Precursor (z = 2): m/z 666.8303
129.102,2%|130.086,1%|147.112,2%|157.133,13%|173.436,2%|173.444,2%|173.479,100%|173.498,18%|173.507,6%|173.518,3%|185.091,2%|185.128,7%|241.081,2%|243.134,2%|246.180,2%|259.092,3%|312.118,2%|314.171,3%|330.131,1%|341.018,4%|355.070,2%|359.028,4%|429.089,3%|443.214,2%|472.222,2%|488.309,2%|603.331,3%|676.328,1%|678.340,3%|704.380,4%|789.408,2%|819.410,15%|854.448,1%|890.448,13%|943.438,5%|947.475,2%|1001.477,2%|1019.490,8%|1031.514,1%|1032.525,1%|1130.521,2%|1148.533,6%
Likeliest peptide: ALEEAN(+0.98)TDLEVK - 0.99
Modifications: deamidation on N6; Theoretical neutral mass: 1331.6456 Da; Precursor mass error: +0.3 ppm; Explained intensity: 34%; Bond coverage: 9 of 11; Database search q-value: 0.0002; Residues whose order the peaks leave open: A1-L2, L9-E10
Peaks accounted for:
129.10	y1-H2O
130.09	y1-NH3
147.11	y1
157.13	a2
185.13	b2
246.18	y2
312.12	internal EEA-H2O
314.17	b3
330.13	internal EEA
443.21	b4
488.31	y4
603.33	y5
704.38	y6
819.41	y7
890.45	y8
1001.48	y9-H2O
1019.49	y9
1130.52	y10-H2O
1148.53	y10

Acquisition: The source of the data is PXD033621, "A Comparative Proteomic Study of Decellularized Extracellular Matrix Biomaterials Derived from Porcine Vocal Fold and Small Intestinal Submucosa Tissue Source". The sample originates from Sus scrofa. Conditions of this sample: material: vocal fold; treatment: native (not decellularized). Proteins were digested with trypsin. Measurements were performed with Orbitrap Fusion as the instrument.